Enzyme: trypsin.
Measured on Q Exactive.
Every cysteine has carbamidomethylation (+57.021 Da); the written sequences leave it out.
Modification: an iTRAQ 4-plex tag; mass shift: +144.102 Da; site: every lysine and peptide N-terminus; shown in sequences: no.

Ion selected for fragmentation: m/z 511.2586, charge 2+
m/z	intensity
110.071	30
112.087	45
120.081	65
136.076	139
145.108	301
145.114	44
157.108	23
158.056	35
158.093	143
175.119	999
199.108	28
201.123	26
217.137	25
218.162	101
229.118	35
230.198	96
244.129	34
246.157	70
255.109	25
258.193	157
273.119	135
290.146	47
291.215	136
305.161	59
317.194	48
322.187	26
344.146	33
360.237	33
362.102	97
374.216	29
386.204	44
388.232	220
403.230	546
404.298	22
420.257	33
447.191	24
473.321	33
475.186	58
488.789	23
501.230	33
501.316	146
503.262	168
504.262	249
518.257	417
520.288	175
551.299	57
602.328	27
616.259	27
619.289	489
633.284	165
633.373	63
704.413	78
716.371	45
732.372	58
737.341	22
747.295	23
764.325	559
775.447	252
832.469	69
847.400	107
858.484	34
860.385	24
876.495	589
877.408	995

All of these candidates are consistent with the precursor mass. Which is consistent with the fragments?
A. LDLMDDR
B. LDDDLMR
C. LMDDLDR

Best fit: C

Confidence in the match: confident, 99%
Annotation:
mz,ion
175.119,y1
290.146,y2
403.230,y3
518.257,y4
633.284,y5
764.325,y6
258.193,b1
504.262,b3
619.289,b4
732.372,b5
847.400,b6
157.108,y1-18
158.093,y1-17
273.119,y2-17
386.204,y3-17
501.230,y4-17
616.259,y5-17
747.295,y6-17
230.198,a1
201.123,int(DL-28)
229.118,int(DL)
344.146,int(DDL)
362.102,int(MDD)
475.186,int(MDDL)
112.087,imm R-17
145.108,whole tag